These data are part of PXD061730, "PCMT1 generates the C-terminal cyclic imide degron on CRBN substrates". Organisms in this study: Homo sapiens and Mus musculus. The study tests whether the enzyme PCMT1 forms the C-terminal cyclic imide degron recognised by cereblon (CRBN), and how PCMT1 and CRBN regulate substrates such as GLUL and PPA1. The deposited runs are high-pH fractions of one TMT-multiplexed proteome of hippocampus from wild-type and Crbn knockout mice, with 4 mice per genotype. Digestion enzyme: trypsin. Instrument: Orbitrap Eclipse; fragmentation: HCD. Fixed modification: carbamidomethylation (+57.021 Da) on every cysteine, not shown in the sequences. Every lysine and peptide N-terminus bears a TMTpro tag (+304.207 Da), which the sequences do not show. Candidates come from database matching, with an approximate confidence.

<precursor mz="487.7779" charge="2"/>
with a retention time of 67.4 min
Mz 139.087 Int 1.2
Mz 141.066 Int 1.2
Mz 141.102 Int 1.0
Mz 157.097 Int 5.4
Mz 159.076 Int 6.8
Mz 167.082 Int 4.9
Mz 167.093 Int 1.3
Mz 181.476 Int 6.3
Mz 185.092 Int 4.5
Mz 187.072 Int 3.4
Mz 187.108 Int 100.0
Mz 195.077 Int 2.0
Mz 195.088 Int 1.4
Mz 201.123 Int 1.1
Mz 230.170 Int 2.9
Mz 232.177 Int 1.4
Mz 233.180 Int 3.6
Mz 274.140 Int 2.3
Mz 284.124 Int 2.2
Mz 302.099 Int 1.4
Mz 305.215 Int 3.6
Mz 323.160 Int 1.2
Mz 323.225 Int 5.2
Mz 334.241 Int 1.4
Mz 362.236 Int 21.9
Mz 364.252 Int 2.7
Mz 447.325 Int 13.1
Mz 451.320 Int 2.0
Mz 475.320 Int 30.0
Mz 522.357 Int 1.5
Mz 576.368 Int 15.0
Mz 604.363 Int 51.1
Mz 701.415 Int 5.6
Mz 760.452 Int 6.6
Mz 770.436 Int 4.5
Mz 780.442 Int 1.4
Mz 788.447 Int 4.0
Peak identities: y(2) (187.108), y(3) (274.140), b(1) (362.236), b(2) (475.320), b(3) (604.363), b(4) (701.415), b(5) (788.447), b(5)-H2O (770.436), a(1) (334.241), a(2) (447.325), a(3) (576.368), a(5) (760.452), int(PS-CO) (157.097), int(PS-H2O) (167.082), int(PS) (185.092), whole tag (305.215)
Likeliest peptide: GLEPSPA
How sure: 95%
Molecular formula: C37[13C]7H72N8[15N]2O14
Bond coverage: 5 of 6
Precursor neutral mass: 973.541 Da
Stretches of unproven order: P6-A7